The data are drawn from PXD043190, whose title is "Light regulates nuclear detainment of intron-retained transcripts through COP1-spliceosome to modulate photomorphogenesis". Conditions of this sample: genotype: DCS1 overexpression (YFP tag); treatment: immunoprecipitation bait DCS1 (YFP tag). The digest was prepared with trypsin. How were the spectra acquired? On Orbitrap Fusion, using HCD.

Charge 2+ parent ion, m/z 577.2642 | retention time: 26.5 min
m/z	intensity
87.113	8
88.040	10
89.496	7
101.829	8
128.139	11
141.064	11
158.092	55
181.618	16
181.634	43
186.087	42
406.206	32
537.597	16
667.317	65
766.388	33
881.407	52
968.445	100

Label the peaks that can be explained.
y(4) = 406.206; y(6) = 667.317; y(7) = 766.388; y(8) = 881.407; y(9) = 968.445; b(2) = 186.087; a(2) = 158.092; D immonium = 88.040

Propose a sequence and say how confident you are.
NASDVNFSSGR
How sure: 0.99
Also possible: none

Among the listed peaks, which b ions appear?
b2.

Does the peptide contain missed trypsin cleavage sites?
No missed sites.

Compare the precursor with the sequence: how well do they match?
The error is -1.8 ppm relative to the theoretical m/z of 577.2653.